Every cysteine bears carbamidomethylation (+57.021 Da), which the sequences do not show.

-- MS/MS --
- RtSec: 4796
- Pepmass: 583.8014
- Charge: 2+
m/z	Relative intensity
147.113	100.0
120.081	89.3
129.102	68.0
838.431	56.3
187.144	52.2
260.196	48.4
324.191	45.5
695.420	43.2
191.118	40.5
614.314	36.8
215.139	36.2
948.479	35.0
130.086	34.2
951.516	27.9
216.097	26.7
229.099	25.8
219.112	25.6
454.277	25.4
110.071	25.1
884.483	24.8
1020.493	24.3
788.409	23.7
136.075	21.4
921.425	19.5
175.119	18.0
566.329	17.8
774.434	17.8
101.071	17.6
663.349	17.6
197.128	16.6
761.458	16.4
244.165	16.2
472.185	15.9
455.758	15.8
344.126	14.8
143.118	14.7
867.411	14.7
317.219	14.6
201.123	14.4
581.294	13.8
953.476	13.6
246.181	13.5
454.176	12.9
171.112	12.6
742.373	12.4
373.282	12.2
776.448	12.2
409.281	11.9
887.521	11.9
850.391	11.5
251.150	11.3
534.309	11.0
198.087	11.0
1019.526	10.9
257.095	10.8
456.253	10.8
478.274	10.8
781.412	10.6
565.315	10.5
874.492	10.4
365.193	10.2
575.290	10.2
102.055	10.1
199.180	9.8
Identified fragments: 120.081 is imm. F | 191.118 is a2 | 948.479 is y8 | 219.112 is b2 | 884.483 is y8-CH4SO | 175.119 is y1 | 663.349 is y5 | 776.448 is y6 | 534.309 is y4 | 1019.526 is y9 | 575.290 is prec-NH3++ | 102.055 is imm. E
Top hit: FAGDLEIVM[+15.9949]R [low, 45%] or FAGDIEIVM[+15.9949]R [low, 45%]
Looks chimeric with: LTIGSIVM[+15.9949]TSK, 2+, precursor 583.33. Ions: 147.113 is y1 | 215.139 is b2 | 581.294 is y5 | 781.412 is y7 | 838.431 is y8 | 951.516 is y9

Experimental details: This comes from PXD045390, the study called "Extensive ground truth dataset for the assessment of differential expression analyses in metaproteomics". The proteins were cleaved with trypsin. Fragmentation by HCD; spectra measured on Orbitrap Exploris 480.